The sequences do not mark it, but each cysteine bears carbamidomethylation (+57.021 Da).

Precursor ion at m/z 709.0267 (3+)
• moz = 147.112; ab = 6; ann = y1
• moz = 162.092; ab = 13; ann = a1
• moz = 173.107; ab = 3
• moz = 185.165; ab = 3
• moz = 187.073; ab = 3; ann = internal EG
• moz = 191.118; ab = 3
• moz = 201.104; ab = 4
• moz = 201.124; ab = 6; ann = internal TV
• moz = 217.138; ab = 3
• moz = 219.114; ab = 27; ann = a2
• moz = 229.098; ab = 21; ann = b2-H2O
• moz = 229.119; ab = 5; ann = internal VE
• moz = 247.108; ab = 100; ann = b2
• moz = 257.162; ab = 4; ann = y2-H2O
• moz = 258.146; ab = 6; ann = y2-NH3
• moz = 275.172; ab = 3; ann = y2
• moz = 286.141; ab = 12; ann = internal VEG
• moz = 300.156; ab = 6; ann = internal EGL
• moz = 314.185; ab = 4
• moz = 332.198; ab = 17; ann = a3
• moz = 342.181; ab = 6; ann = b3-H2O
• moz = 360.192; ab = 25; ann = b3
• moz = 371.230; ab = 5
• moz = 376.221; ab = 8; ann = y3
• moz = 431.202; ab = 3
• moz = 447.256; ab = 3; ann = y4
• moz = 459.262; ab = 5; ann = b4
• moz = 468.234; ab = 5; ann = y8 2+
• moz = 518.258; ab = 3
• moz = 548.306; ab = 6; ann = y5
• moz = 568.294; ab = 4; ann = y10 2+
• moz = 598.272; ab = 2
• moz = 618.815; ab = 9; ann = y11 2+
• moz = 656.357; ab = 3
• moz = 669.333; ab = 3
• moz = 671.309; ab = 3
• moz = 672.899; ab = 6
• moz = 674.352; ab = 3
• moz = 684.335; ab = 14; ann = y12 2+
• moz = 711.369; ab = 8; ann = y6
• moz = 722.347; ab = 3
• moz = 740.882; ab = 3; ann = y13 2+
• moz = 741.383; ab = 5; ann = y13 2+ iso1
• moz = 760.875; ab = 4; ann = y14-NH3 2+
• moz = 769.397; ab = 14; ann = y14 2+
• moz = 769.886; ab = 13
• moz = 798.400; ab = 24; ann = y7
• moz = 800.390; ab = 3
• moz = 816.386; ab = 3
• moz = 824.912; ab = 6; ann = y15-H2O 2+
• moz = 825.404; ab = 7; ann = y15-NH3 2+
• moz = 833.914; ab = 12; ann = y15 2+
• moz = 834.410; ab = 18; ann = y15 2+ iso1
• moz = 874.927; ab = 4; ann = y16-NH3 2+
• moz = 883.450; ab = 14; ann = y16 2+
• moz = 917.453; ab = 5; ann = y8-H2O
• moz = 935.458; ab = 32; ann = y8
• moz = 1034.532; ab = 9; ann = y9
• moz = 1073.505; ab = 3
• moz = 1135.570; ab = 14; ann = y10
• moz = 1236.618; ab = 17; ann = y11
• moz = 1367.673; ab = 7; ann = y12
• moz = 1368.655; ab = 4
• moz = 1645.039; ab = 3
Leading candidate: (ac)-FGIVEGLMTTVHSYTATQK
Confidence in the match: 80%
Not ruled out: none found
Precursor neutral mass: 2124.058 Da

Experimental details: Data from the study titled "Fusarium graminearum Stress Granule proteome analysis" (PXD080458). This sample is of Fusarium graminearum origin. Recorded for this sample: extract: stress granule-enriched fraction. Proteolysis: trypsin. Instrument of acquisition: Q Exactive.